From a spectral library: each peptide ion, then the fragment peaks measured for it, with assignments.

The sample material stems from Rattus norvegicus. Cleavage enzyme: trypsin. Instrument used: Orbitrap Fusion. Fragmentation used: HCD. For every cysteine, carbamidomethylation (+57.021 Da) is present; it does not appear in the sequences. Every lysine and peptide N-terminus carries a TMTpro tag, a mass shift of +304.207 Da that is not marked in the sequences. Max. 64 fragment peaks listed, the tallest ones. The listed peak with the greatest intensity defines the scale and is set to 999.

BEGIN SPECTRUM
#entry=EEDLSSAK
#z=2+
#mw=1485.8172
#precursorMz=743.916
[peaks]
173.15=62
173.50=258
176.16=57
179.17=69
230.17=656
232.18=170
233.18=309
248.19=57
305.21=488 whole tag
388.29=147
419.26=103
420.24=490
433.27=117
434.26=124 b1
451.32=999 y1
507.27=124
520.31=91
522.36=95 y2
552.37=78
554.37=50
564.40=236
565.36=70
576.29=64
594.31=174
609.39=155 y3
637.35=95
665.34=200
678.33=321 b3
693.45=200
696.42=112 y4
734.91=95 precursor-H2O++
766.39=59
781.44=100
791.41=99 b4
794.39=368
809.50=159 y5
821.40=74
822.49=130
878.44=63 b5
893.53=99
895.43=89
923.43=540
924.53=58 y6
935.49=50
965.47=65 b6
1008.52=57 a7
1018.50=53 b7-H2O
1036.51=285 b7
1054.52=83
1067.59=161
1094.52=56
1182.62=166
1254.65=100
1257.66=141
1307.68=57
1308.68=89
1309.67=71
1312.68=67
1313.70=51
1314.69=142
1325.69=318
1326.69=669
1329.70=432
1331.71=633
END SPECTRUM
Probability: 0.99

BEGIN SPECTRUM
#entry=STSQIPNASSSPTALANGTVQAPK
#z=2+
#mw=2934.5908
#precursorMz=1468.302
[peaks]
120.34=20
122.97=22
138.05=32
139.38=26
140.21=20
155.84=21
158.07=21
163.21=25
171.25=22
173.50=354
194.49=24
204.09=29
209.91=25
212.10=34 int(PN)
226.16=23
230.17=71
233.18=49
247.81=29
263.99=28
302.39=28
305.21=100 whole tag
355.24=29
375.70=28
388.29=39
392.25=157 b1
422.17=27
423.36=29
429.21=28
451.32=135 y1
493.29=46 b2
530.36=34 y2-H2O
547.37=48
548.37=999 y2
580.33=193 b3
597.35=68
619.41=261 y3
635.53=32
672.36=49
680.39=167 a4
690.37=140 b4-H2O
708.38=806 b4
729.46=38 y4-H2O
730.44=74 y4-NH3
747.47=137 y4
793.47=128 a5
820.47=41
821.47=631 b5
846.54=71 y5
911.17=28
947.58=34 y6
953.06=34
1004.61=34 y7
1032.56=56 b7
1055.85=28
1101.62=36 y8-NH3
1103.60=67 b8
1118.64=46 y8
1190.63=40 b9
1277.66=37 b10
1358.05=30
1513.84=34
1544.60=33
1905.76=32
1951.00=32
END SPECTRUM
Probability: 0.99

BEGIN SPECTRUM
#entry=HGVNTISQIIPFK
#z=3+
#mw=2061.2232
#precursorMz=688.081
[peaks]
120.08=39 immonium F
136.08=34
159.09=97
173.50=67
175.12=24
187.14=26
198.09=35 int(NT-H2O)
214.16=24
216.10=130 int(NT)
217.13=64
230.17=79
233.18=37
250.15=58 b2++
285.69=90
299.69=71 b3++
305.21=93 whole tag
311.17=27 int(NTI-H2O)
323.23=32
329.18=58 int(NTI)
342.71=27
348.22=131 y3++
356.71=372 b4++
384.23=63
385.22=120
388.29=48
393.23=84
397.72=44
398.23=999 b5-H2O++
407.23=600 b5++
414.28=36 a1
427.76=34
440.77=99
442.27=140 b1
449.78=213
451.32=402 y1
454.77=174 b6-H2O++
463.77=123 b6++
489.28=40
489.77=27
498.28=366 b7-H2O++
499.29=72 b2
506.80=93
507.29=142 b7++
508.34=44
515.80=83
562.31=172 b8-H2O++
570.37=36 a3
571.32=101 b8++
598.36=154 b3
598.39=179 y2
609.39=44
662.37=30
694.44=32
695.44=778 y3
712.41=85 b4
795.44=60 b5-H2O
808.53=101 y4
813.45=71 b5
908.53=25 b6-H2O
926.54=52 b6
935.46=34
995.56=60 b7-H2O
1013.57=32 b7
1141.63=44 b8
END SPECTRUM
Probability: 0.99

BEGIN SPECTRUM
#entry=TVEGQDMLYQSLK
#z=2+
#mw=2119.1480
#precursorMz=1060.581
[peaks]
136.08=99 immonium Y
173.15=59
173.50=209
179.17=36
230.17=493
232.18=86
233.18=182
248.19=67
301.11=67 int(GQD)
305.21=434 whole tag
323.22=35
360.16=38 int(DML)
362.24=107
378.27=137 a1
388.25=58
388.29=111
405.26=41
406.26=746 b1
412.15=42
430.16=34 int(EGQD)
451.32=999 y1
467.74=86
477.33=117 a2
487.32=88 b2-H2O
505.33=411 b2
564.40=387 y2
606.38=91 a3
633.43=41 y3-H2O
634.37=453 b3
651.44=560 y3
691.39=105 b4
708.42=85
762.47=92 y4-NH3
779.49=225 y4
791.46=53 a5
806.44=85
819.45=131 b5
905.51=34
934.48=608 b6
942.56=237 y5
1037.52=58 a7
1052.08=73 precursor-NH3++
1055.64=79 y6
1056.64=90 y6 M+1
1065.52=342 b7
1150.61=52 a8
1178.60=265 b8
1179.61=308 b8 M+1
1186.68=76 y7
1187.68=111 y7 M+1
1302.71=58
1314.67=63
1341.67=94 b9
1342.67=184
1359.69=36
1469.72=50 b10
1470.73=117
1486.79=35 y10
1487.79=57 y10 M+1
1529.76=34
1960.02=76
1961.02=116
1965.04=81
1966.04=150
END SPECTRUM
Probability: 0.99

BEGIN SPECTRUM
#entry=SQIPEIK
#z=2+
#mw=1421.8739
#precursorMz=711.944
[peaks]
173.15=25
173.50=40
173.50=16
175.12=24
179.17=16
199.11=16 int(PE-CO)
227.10=51 int(PE)
230.17=250
232.18=38
233.18=90
248.19=27
272.17=20
297.20=17
303.18=28
305.21=182 whole tag
323.22=25
340.19=35 int(IPE)
364.25=42 a1
374.24=20
388.29=48
392.25=249 b1
409.27=28
418.30=27
434.26=19
451.32=416 y1
474.30=18
486.29=28
492.31=110 a2
502.29=119 b2-H2O
519.30=18
520.31=784 b2
547.32=42
552.37=16
561.34=33
564.40=213 y2
605.39=302 a3
615.38=18 b3-H2O
629.36=27
630.36=43
633.39=601 b3
635.38=62
637.42=19
646.41=16
660.40=20
693.45=38 y3
703.43=23 precursor-NH3++
754.48=19
772.49=19 y4-H2O
789.50=19
790.50=999 y4
831.49=24 a5
859.48=145 b5
903.58=67 y5
944.57=19 a6
972.57=68 b6
1014.62=16 y6-NH3
1118.67=23
1193.72=19
1250.75=16
1261.75=60
1262.75=103
1265.76=84
1266.76=99
1267.76=124
END SPECTRUM
Probability: 0.99

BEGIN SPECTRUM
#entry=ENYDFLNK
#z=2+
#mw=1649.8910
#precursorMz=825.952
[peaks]
120.08=67 immonium F
124.09=70
136.08=76 immonium Y
159.09=102
173.50=242
175.12=214
230.17=831
233.18=345
246.16=999
305.21=744 whole tag
348.26=102
376.25=122
388.29=354
392.25=92
406.26=291 a1
418.30=84
421.23=119
434.26=630 b1
435.23=246
447.29=116
451.32=841 y1
468.28=111
479.77=80
508.28=82
508.34=137
520.30=93 a2
533.29=88
538.82=95
542.29=111
548.30=432 b2
548.34=76 y2-NH3
560.37=133
565.36=644 y2
595.37=92
604.32=90
651.36=113
678.45=414 y3
683.37=188 a3
696.42=93
711.36=180 b3
732.38=241
817.44=87 precursor-NH3++
940.54=145 y5
945.46=197 a5
973.46=540 b5
979.57=98
1058.54=72 a6
1086.54=376 b6
1103.60=91 y6
1200.58=217 b7
1217.64=104 y7
1218.59=99
1405.69=92
1472.74=102
1475.75=88
1478.75=113
1489.76=203
1490.76=215
1491.71=87
1492.77=184
1493.77=222
1494.71=108
1495.78=267
1496.73=119
END SPECTRUM
Probability: 0.99